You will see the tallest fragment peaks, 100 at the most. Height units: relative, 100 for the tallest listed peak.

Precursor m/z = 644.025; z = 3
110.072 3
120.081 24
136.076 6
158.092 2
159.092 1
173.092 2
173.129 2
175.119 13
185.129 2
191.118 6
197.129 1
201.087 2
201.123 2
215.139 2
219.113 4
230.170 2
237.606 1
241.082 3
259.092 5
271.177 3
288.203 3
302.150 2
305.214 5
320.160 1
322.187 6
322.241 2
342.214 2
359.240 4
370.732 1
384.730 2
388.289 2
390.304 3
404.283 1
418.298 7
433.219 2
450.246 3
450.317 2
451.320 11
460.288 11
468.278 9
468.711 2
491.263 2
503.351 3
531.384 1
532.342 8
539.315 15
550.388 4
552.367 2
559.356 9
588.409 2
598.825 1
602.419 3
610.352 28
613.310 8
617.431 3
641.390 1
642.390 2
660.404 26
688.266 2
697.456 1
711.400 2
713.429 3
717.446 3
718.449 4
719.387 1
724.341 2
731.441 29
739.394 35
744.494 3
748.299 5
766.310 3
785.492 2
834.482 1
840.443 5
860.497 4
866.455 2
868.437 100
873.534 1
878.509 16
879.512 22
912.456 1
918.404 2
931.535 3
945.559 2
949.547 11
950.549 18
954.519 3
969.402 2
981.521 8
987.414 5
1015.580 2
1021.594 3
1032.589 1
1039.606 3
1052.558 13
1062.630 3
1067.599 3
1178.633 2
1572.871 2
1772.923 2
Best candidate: [TMTpro]-YAAEEIAFATVTALR
How sure: very high, 99%
PTMs: a TMTpro tag on the N-terminus | Chemical formula: C82[13C]7H141N19[15N]2O26 | Calculated monoisotopic mass: 1929.0532 Da | Bond coverage: 14 of 14 | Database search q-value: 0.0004 | Residues the ladder does not order: none
Fragment ions:
175.119	y1
288.203	y2
359.240	y3
460.288	y4
559.356	y5
660.404	y6
731.441	y7
878.509	y8
949.547	y9
1062.630	y10
468.278	b1
539.315	b2
610.352	b3
739.394	b4
868.437	b5
981.521	b6
1052.558	b7
158.092	y1-NH3
271.177	y2-NH3
342.214	y3-NH3
642.390	y6-H2O
713.429	y7-H2O
860.497	y8-H2O
931.535	y9-H2O
711.400	a4
840.443	a5
173.092	int(AT)
173.129	int(TV-CO)
185.129	int(IA)
191.118	int(AF-CO)
201.087	int(AE)
201.123	int(TV)
219.113	int(AF)
241.082	int(EE-H2O)
259.092	int(EE)
302.150	int(FAT-H2O)
320.160	int(FAT)
120.081	Imm-F
136.076	Imm-Y
305.214	intact tag

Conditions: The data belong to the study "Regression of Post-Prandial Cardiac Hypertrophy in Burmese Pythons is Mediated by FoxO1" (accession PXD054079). Sample from Python bivittatus. Digestion was done with trypsin. Instrument: Q Exactive HF-X. Peaks come from MaxQuant's processed lists, in which most multiply charged fragments are given as 1+.